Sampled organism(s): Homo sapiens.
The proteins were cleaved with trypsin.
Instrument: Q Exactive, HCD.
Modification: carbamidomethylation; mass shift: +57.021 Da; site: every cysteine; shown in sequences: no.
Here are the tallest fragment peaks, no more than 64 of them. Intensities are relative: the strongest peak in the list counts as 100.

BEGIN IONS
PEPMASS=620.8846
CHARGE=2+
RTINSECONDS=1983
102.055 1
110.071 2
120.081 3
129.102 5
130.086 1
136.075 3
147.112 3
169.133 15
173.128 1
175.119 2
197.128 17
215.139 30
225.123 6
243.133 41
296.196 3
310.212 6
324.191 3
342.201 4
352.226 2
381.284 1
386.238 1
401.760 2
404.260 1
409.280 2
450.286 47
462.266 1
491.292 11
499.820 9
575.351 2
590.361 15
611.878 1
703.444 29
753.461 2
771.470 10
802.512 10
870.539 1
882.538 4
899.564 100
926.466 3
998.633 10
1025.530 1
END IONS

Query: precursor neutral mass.
(m/z − 1.00728) × 2 = 1239.755 Da.

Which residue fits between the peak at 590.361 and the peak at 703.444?
The gap equals 113.083 and corresponds to leucine or isoleucine (L/I), which has a residue mass of 113.084.

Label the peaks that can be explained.
147.11 → y1 +K
404.26 → y3 +TR
491.29 → y4 +S
590.36 → y5 +V
703.44 → y6 +L
352.23 → y6++
802.51 → y7 +V
401.76 → y7++
899.56 → y8 +P
450.29 → y8++
998.63 → y9 +V
499.82 → y9++
243.13 → b2 +EI
342.20 → b3 +V
129.10 → y1-H2O
130.09 → y1-NH3
882.54 → y8-NH3
225.12 → b2-H2O
324.19 → b3-H2O
102.06 → a1
215.14 → a2
611.88 → precursor-H2O++
169.13 → int. VP-CO
197.13 → int. VP
296.20 → int. VPV
310.21 → int. IVP
409.28 → int. IVPV

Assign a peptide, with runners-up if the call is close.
{"EIVPVLVSTRK": 0.99}